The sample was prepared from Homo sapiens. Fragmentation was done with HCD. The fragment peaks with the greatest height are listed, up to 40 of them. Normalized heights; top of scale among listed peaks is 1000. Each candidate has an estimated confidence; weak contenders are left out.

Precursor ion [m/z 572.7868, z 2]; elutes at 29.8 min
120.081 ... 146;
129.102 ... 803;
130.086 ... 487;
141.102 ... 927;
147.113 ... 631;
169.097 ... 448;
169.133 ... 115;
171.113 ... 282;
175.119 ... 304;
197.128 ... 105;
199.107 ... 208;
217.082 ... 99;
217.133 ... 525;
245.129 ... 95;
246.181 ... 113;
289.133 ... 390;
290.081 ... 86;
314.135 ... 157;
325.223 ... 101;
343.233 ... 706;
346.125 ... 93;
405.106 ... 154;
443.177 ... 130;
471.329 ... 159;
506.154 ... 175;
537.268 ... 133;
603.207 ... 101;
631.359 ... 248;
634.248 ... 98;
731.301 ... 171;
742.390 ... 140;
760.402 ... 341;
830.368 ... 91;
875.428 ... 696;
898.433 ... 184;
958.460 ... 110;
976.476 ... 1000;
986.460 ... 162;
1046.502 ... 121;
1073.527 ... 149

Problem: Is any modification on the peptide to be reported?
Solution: Yes, it has carbamidomethylation on C6.

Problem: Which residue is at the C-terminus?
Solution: K, that is, lysine.

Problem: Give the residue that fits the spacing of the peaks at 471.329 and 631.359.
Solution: Spacing 160.030 -> cysteine (C) with carbamidomethylation, residue mass 160.031.

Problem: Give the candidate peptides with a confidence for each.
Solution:
1) APTDEC(cam)KPVK [near certain, 99%]

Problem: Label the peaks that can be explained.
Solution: y1-H2O (129.102), y1-NH3 (130.086), a2 (141.102), y1 (147.113), b2 (169.097), internal PV-CO (169.133), internal PT-CO (171.113), internal PV (197.128), internal PT (199.107), internal TD (217.082), y2 (246.181), internal C(cam)K (289.133), internal EC(cam) (290.081), internal PTD (314.135), y3-H2O (325.223), y3 (343.233), internal TDE (346.125), internal DEC(cam) (405.106), internal PTDE (443.177), y4 (471.329), internal TDEC(cam) (506.154), y9²⁺ (537.268), internal PTDEC(cam) (603.207), y5 (631.359), internal PTDEC(cam)K (731.301), y6-H2O (742.390), y6 (760.402), y7 (875.428), y8-H2O (958.460), y8 (976.476), y9 (1073.527)

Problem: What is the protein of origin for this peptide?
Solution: Serotransferrin (TF, P02787), residues 353 to 362.

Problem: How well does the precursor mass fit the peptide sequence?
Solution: The calculated m/z equals 572.7870; accordingly, the error equals -0.3 ppm.

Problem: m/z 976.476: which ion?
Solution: Assignment for m/z 976.476: y8, i.e. the last 8 residues (TDECKPVK), charge 1+.

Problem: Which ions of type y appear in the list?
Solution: y1, y2, y3, y4, y5, y6, y7, y8 and y9.